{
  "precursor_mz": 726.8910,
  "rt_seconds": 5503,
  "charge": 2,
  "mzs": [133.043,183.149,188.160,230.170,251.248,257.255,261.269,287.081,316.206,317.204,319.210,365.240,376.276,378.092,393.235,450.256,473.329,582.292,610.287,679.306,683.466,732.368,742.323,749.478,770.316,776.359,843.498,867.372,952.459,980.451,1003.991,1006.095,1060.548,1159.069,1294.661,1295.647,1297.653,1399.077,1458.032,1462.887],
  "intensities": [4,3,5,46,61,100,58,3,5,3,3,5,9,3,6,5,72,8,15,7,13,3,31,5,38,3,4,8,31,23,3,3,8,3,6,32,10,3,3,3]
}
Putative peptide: [+229.1629]-YGC[+57.0215]C[+57.0215]PIPK[+229.1629]
Estimated confidence: 50%
Competing matches: [+229.1629]-YGC[+57.0215]C[+57.0215]PLPK[+229.1629] (prob. 50%)
Mass alone cannot separate the I and L versions.
Measured neutral mass: 1451.767 Da
Interpreted peaks for the first candidate:
ion	m/z
y2	473.329
intact tag	230.170
b4	770.316
a6	952.459
a4	742.323
b6	980.451
b3	610.287
y4	683.466
y1	376.276
b5	867.372
y7	1060.548
a3	582.292
b1	393.235
a1	365.240
b2	450.256
Imm-C(cam)	133.043
y5	843.498
internal GC[+57.0215]C[+57.0215]	378.092

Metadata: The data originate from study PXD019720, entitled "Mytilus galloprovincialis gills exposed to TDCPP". Sample species: Mytilus galloprovincialis. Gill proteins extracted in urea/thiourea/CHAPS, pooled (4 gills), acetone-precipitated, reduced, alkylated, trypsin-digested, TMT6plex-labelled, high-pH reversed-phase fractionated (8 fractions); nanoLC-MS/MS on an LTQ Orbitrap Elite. The sample: run type: fraction series; material: gills; mixed conditions: control, solvent control (acetone) and TDCPP 10 µg/L at 7 and 28 days; extract: high pH reversed-phase peptide fraction; fraction: fraction 6. Cleaved with trypsin. Spectra from LTQ Orbitrap Elite.